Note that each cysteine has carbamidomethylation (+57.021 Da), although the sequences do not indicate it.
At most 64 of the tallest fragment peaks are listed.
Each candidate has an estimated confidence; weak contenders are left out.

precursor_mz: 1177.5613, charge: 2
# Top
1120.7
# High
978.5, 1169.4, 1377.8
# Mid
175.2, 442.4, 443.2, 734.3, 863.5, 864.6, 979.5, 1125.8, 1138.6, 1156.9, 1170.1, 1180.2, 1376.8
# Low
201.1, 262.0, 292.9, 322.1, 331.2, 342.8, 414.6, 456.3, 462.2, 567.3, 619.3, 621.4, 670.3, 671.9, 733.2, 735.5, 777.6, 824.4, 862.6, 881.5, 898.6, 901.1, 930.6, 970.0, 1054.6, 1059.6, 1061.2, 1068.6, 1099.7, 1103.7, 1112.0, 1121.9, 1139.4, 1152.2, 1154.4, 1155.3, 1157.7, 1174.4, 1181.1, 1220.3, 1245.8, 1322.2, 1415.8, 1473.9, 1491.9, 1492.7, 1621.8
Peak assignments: y1 +R (175.2), y2 +F (322.1), y7 (898.6), y10 +AYL (1245.8), y11 +M (1376.8), y12 +D (1491.9), b4 (442.4), b6 +YE (734.3), b7 +E (863.5), b8 +D (978.5), y7-NH3 (881.5), a2 (201.1), p-NH3²⁺ (1169.4), b8 13C (979.5), y12 13C (1492.7)
Match: DIGRYEEDMAYLYSLVNFR (secure, 99%)
Mods: none; Chemical formula: C106H156N26O33S; Error: +1.3 ppm; Intensity explained: 28%; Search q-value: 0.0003; Observed mass: 2353.108 Da

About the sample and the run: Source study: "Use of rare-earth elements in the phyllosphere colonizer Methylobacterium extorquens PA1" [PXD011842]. Species of origin: Methylorubrum extorquens PA1. The enzyme used for digestion was trypsin. Peptides were fragmented with HCD and the spectra were recorded on Orbitrap Fusion. Fragment m/z values are accurate only to about 0.5.